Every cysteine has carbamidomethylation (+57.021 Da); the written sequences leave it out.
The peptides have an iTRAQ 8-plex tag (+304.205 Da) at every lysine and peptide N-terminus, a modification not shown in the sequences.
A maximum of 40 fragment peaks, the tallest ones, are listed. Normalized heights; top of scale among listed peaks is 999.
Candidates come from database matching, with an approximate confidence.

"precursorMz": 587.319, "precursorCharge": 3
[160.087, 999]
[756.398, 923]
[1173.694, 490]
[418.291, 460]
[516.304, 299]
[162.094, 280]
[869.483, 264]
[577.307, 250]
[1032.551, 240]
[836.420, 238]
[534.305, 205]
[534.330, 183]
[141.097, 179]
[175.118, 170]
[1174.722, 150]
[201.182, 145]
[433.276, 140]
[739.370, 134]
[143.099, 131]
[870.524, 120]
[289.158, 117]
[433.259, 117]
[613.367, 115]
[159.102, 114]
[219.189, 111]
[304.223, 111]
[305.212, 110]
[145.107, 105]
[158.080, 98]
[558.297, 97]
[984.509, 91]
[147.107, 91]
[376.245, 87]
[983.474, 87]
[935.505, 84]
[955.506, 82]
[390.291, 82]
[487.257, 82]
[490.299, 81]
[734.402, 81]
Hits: {"QTPPPVSATPGTFR": "high"}
Monoisotopic mass: 1758.9571 Da | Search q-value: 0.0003 | Protein: Homeobox-containing protein 1 (Hmbox1, Q8BJA3) | Taxon: Mus musculus | Order not fixed by the main ion series: T2-P4, S7-T9, P10-F13
Marked peaks: 175.12: y1+, 577.31: y5+, 289.16: y5++, 836.42: y8+, 935.51: y9+, 1032.55: y10+, 433.28: b1+, 516.30: b2-H2O+, 613.37: b3-H2O+, 305.21: tag ion

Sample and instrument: This one is from Mus musculus. Sample conditions: material: cultured fibroblast cells; time: 24 h treatment; medium: DMEM with 10% fetal bovine serum; mixed in run: normal NIH-3T3 and Ras-transformed NIH-3T3 cells treated with vehicle (DMSO), geldanamycin, PU-H71 or pochoxime A. The peptides result from digestion with trypsin. Source instrument: TripleTOF 5600.